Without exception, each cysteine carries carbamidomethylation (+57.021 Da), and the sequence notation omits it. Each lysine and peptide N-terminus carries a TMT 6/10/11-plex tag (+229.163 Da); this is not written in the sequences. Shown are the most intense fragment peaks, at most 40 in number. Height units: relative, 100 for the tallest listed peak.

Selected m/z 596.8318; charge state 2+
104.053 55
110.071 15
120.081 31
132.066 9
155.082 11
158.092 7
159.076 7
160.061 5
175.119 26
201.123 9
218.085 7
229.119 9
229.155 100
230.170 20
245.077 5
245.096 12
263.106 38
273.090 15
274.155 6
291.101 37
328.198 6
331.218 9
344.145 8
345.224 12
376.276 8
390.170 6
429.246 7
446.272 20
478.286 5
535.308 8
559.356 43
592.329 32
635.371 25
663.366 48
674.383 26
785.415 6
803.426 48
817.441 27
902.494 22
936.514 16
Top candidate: TFGGAPGFPL
P(correct): 0.99
Monoisotopic mass: 1191.6491 Da
Mass error: -0.0 ppm
Share of listed intensity explained: 38%
Bond coverage: 7 of 9
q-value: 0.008
Source protein: Desmin (DES, P17661)
Protein positions: 17-26
Organism: Homo sapiens
Specificity: one end was not made by the enzyme
Order not fixed by the main ion series: P6-G7, P9-L10
Ion assignments: 229.155 [y2] | 663.366 [b5] | 592.329 [b4] | 120.081 [immonium F] | 817.441 [b7] | 635.371 [a5] | 230.170 [cleaved tag] | 331.218 [b1] | 535.308 [b3] | 478.286 [b2]

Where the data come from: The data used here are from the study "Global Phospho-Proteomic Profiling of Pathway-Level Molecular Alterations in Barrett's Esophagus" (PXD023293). Derived from Homo sapiens. Sample conditions: material: esophageal biopsy; multiplexed: Barrett's esophagus, paired adjacent normal and non-Barrett's control biopsies. Digested with trypsin. MS/MS acquired on Q Exactive HF-X. The peak lists were processed by MaxQuant, which moves fragments of known charge to their 1+ m/z.